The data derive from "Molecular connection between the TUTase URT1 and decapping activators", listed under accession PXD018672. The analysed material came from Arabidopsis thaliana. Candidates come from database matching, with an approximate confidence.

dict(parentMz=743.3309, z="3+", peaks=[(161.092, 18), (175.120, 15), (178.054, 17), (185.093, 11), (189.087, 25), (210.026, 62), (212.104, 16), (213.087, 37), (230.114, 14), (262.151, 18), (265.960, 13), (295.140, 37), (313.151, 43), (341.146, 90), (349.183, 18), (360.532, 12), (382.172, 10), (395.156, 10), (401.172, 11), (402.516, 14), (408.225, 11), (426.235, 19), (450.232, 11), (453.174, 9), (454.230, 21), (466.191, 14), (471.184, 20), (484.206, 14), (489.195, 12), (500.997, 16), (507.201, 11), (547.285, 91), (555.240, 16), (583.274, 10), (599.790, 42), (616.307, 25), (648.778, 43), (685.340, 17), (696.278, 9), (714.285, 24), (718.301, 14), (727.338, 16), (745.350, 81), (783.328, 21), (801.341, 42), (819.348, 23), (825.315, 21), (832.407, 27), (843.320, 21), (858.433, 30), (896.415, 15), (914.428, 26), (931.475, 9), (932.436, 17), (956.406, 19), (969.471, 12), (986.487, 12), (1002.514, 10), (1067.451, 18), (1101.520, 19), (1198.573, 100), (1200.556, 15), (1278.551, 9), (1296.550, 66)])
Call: TSGSSSPNTIPDQIES[Phospho]PTSSR
Confidence: 0.99
Alternatives: none found
Formula: C86H143N26O41P
Calculated monoisotopic mass: 2226.9642 Da
Explained intensity: 74%
Cleavages seen: 13 of 20
Protein: BTB/POZ and MATH domain-containing protein 6 (BPM6, A1L4W5)
Location: 8-28
Ion assignments: y1+ +R 175.120; y2+ +S 262.151; y3+ +S 349.183; y4+ +T 450.232; y5+ +P 547.285; y6+ +S[Phospho] 714.285; y7+ +E 843.320; y8+ +I 956.406; y11+ +PDQ 1296.550; y11++ 648.778; b2+ +TS 189.087; b6+ 507.201; b8+ +PN 718.301; b9+ +T 819.348; b10+ +I 932.436; y6-H3PO4+ 616.307; y6-H2O+ 696.278; y7-H3PO4+ 745.350; y7-H2O+ 825.315; y8-H3PO4+ 858.433; y9-H3PO4+ 986.487; y9-NH3+ 1067.451; y10-H3PO4+ 1101.520; y11-H3PO4+ 1198.573; y11-H2O+ 1278.551; y11-H3PO4++ 599.790; b6-H2O+ 489.195; b9-H2O+ 801.341; b10-H2O+ 914.428; a2+ 161.092; int SP 185.093; int PN 212.104; int PD 213.087; int PNT-H2O 295.140; int PNT 313.151; int PDQ 341.146; int PNTI 426.235; int IPDQ 454.230; int PDQIE 583.274